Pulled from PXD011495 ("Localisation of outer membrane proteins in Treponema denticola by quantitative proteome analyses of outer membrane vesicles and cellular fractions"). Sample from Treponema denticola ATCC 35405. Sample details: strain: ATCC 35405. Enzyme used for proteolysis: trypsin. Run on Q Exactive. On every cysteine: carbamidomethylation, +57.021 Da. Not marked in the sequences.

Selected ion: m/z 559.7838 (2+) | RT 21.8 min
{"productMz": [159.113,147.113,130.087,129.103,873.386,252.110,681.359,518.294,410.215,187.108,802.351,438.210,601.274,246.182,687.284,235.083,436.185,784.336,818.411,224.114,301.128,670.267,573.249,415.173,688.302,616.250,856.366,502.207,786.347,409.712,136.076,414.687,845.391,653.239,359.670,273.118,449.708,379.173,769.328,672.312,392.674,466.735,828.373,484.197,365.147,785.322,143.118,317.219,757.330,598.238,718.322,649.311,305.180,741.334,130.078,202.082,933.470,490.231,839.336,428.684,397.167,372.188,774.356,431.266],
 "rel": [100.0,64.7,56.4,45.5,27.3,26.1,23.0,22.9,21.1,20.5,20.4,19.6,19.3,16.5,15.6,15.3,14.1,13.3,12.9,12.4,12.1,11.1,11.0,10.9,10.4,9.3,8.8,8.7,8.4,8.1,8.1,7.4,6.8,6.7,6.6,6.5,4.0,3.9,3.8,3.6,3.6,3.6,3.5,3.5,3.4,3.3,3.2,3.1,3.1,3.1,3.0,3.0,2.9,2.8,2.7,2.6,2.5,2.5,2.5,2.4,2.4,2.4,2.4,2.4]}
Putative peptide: SVNHYSNAVK (confidence 0.99)
Formula: C48H75N15O16
Monoisotopic mass: 1117.5516 Da
Matched intensity: 81%
Bond coverage: 8 of 9
Source protein: TPR domain protein (TDE_1127, Q73NM5)
Order not fixed by the main ion series: S1-V2
Matched peaks: 147.11 y1, 246.18 y2, 317.22 y3, 431.27 y4, 518.29 y5, 681.36 y6, 818.41 y7, 409.71 y7++, 466.74 y8++, 187.11 b2, 438.21 b4, 601.27 b5, 688.30 b6, 802.35 b7, 873.39 b8, 129.10 y1-H2O, 130.09 y1-NH3, 784.34 b7-H2O, 785.32 b7-NH3, 392.67 b7-H2O++, 856.37 b8-NH3, 428.68 b8-NH3++, 159.11 a2, 410.22 a4, 774.36 a7, 845.39 a8, 202.08 internal-SN, 224.11 internal-NH-CO, 252.11 internal-NH, 273.12 internal-SNA, 301.13 internal-HY, 365.15 internal-YSN, 372.19 internal-SNAV, 415.17 internal-NHY, 436.19 internal-YSNA, 502.21 internal-NHYS, 136.08 Y immonium